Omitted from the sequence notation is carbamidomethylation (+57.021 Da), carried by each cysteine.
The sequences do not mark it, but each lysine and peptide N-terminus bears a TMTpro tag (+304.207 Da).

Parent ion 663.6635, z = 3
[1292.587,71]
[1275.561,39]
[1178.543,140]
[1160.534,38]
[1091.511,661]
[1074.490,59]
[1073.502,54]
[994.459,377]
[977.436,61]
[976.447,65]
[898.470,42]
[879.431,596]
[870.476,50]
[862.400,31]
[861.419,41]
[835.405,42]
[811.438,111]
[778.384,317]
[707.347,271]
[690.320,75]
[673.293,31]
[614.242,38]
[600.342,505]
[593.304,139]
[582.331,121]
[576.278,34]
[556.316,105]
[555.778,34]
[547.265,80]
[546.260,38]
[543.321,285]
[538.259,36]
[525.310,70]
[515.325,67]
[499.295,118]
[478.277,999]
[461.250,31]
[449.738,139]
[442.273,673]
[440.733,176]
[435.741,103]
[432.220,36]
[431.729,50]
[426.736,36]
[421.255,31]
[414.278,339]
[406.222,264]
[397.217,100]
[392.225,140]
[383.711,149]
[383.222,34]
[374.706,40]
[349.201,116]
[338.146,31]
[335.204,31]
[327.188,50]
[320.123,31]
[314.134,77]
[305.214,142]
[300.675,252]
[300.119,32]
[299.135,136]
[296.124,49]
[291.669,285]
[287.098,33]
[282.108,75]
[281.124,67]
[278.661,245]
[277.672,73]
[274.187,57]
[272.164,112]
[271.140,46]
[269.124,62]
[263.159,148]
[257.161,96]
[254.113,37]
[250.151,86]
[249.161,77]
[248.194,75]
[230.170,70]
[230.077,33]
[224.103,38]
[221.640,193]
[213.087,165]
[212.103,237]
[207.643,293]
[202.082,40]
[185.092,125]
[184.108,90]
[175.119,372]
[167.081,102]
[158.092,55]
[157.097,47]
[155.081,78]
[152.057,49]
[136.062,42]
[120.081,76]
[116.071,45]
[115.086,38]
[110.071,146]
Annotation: 175.119 y1, 274.187 y2, 421.255 y3, 478.277 y4, 593.304 y5, 707.347 y6, 778.384 y7, 879.431 y8, 994.459 y9, 1091.511 y10, 546.260 y10^2, 1178.543 y11, 1292.587 y12, 442.273 b1, 221.640 b1^2, 543.321 b2, 272.164 b2^2, 600.342 b3, 300.675 b3^2, 349.201 b4^2, 811.438 b5, 406.222 b5^2, 898.470 b6, 449.738 b6^2, 555.778 b8^2, 158.092 y1-NH3, 257.161 y2-NH3, 461.250 y4-NH3, 576.278 y5-NH3, 690.320 y6-NH3, 861.419 y8-H2O, 862.400 y8-NH3, 976.447 y9-H2O, 977.436 y9-NH3, 1073.502 y10-H2O, 1074.490 y10-NH3, 1160.534 y11-H2O, 1275.561 y12-NH3, 525.310 b2-H2O, 263.159 b2-H2O^2, 582.331 b3-H2O, 291.669 b3-H2O^2, 397.217 b5-H2O^2, 440.733 b6-H2O^2, 547.265 b8-NH3^2, 414.278 a1, 515.325 a2, 870.476 a6, 155.081 internal-GP, 157.097 internal-SP-CO, 167.081 internal-SP-H2O, 184.108 internal-PN-CO, 185.092 internal-SP, 202.082 internal-NS, 212.103 internal-PN, 213.087 internal-PD, 230.077 internal-ND, 269.124 internal-GPN, 281.124 internal-PNS-H2O, 282.108 internal-SPD-H2O, 287.098 internal-NDG, 296.124 internal-PDT-H2O, 299.135 internal-PNS, 300.119 internal-SPD, 314.134 internal-PDT, 320.123 internal-DGF, 614.242 internal-PDTAND, 110.071 H immonium, 120.081 F immonium, 305.214 cleaved tag
Call: HTGPNSPDTANDGFVR
Confidence in the match: 99%
Modified residues: only the fixed ones
Monoisotopic mass: 1987.9673 Da
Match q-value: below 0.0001
Residues the ladder does not order: none

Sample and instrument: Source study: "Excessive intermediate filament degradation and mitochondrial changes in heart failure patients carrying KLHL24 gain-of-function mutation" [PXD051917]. The origin of the sample is Homo sapiens. Proteins were subjected to digestion with trypsin. For these measurements the instrument was Orbitrap Exploris 480 and fragmentation was done by HCD.